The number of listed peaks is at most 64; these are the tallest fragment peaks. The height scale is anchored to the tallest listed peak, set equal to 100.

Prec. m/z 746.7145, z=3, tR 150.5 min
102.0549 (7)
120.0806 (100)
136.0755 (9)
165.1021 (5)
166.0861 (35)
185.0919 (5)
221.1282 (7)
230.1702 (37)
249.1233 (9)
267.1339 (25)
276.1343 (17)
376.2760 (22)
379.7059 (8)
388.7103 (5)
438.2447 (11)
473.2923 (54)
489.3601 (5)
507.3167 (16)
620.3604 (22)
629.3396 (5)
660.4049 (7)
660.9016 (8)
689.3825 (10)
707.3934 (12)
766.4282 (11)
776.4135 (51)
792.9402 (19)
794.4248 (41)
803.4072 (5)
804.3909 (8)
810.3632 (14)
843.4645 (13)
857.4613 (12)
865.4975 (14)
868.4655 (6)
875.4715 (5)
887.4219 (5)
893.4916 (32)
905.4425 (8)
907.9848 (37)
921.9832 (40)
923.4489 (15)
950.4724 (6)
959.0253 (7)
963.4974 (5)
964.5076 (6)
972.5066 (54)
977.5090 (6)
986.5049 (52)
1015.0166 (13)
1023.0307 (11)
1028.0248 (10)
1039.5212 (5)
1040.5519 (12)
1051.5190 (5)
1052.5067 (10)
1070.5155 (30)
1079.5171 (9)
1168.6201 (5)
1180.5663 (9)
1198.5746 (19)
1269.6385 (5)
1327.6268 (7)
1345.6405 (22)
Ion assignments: y1 166.0861 | y2 267.1339 | y6 810.3632 | y7 923.4489 | y8 1070.5155 | y9 1198.5746 | y10 1345.6405 | b2 473.2923 | b3 620.3604 | b4 707.3934 | b5 794.4248 | b6 893.4916 | b7 1040.5519 | b8 1168.6201 | b11++ 792.9402 | b12++ 857.4613 | b13++ 921.9832 | b14++ 986.5049 | y2-H2O 249.1233 | y7-H2O 905.4425 | y8-H2O 1052.5067 | y9-H2O 1180.5663 | y10-H2O 1327.6268 | b4-H2O 689.3825 | b5-H2O 776.4135 | b5-H2O++ 388.7103 | b6-H2O++ 438.2447 | b15-H2O++ 1028.0248 | a5 766.4282 | a6 865.4975 | int. FQ 276.1343 | imm. E 102.0549 | imm. F 120.0806 | tag ion 230.1702
Ranked matches:
* K[TMT6plex]DFSSVFQFLREEETF (confidence 98%)
PTMs: a TMT 6/10/11-plex tag on K1 | Mass error: +0.4 ppm | Cleavages seen: 14 of 15 | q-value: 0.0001 | Protein match: 3-hydroxyisobutyrate dehydrogenase (HIBADH, A0ABI7XB76) | Position in protein: 321-336 | Species: Felis catus | Neutral mass: 2237.122 Da | Order taken from the database: K1-D2

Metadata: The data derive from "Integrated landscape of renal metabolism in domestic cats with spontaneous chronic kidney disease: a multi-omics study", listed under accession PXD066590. In terms of species, the sample is from Felis catus. Enzyme used for proteolysis: trypsin. Mass spectrometer: Orbitrap Fusion Lumos.